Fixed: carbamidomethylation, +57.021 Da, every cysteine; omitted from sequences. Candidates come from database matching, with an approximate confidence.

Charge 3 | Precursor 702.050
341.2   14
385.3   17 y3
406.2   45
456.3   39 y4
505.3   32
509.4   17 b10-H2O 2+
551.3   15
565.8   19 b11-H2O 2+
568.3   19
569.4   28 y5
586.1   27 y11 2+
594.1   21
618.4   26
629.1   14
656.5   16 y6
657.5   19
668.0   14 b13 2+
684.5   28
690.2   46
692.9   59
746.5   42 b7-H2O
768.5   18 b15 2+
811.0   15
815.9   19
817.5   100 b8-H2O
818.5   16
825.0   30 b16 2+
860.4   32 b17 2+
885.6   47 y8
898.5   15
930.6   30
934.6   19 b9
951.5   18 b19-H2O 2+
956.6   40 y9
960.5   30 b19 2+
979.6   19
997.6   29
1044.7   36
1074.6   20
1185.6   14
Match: LDK(+8.01)ANVDAVTLADNSLATVR(+10.01)
Confidence in the match: fairly confident
Not ruled out: -
Modifications: a heavy SILAC label on K3 and a heavy SILAC label on R20 | Formula: C76[13C]12H152N20[15N]6O32 | Backbone bonds with an ion: 9 of 19 | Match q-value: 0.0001 | Observed mass: 2103.128 Da | Order taken from the database: L1-V9, T10-L11, T18-V19

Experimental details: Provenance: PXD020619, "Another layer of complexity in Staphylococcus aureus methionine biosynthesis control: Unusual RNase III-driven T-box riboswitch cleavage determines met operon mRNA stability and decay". This one is from Staphylococcus aureus subsp. aureus str. Newman. Experimental condition: strain: Newman; material: cells; medium: chemically defined medium without methionine; treatment: methionine addition after methionine deprivation; dose: 10 mM methionine. Protease: trypsin. The fragment scans are low resolution (about ±0.5 m/z).